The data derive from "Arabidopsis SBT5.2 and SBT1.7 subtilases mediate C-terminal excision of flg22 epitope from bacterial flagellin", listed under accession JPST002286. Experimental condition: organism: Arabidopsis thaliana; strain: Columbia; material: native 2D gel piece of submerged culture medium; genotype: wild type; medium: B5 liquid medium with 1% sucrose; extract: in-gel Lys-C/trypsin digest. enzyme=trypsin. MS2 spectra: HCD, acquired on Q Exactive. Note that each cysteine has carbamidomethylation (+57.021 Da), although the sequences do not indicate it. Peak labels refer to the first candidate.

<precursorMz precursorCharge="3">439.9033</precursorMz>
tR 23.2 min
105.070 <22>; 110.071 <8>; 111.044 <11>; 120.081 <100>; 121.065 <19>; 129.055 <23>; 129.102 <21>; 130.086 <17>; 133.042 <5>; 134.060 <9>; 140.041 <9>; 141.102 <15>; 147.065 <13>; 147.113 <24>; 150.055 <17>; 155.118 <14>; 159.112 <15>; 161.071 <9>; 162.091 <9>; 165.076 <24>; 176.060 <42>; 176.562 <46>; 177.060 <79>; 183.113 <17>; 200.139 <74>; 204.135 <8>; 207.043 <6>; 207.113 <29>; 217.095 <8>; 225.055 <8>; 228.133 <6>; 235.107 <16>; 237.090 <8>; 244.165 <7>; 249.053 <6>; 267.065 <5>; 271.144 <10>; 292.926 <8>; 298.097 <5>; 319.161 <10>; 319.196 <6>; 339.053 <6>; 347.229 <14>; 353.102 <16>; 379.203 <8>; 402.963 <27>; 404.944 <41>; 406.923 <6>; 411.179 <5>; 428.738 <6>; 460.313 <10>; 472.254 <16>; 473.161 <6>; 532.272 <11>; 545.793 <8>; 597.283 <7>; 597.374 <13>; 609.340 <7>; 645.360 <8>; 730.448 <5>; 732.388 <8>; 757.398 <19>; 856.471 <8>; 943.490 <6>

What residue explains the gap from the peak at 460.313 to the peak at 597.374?
The observed gap, 137.061, agrees with the residue mass of histidine (H), 137.059.

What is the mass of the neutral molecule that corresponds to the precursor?
From (m/z − 1.00728) × 3 we get 1316.688 Da.

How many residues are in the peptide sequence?
The peptide has 11 residues.

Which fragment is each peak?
[(147.113, "y1 +K"), (347.229, "y3 +SL"), (460.313, "y4 +I"), (597.374, "y5 +H"), (757.398, "y6 +C"), (379.203, "y6^2"), (856.471, "y7 +V"), (428.738, "y7^2"), (943.490, "y8 +S"), (472.254, "y8^2"), (545.793, "y9^2 +F"), (228.133, "b2 +NI"), (129.102, "y1-18"), (130.086, "y1-17"), (200.139, "a2"), (411.179, "CHI internal"), (110.071, "immonium H"), (120.081, "immonium F"), (133.042, "immonium C(cam)")]

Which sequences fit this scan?
NIFSVCHISLK
Confidence: 99%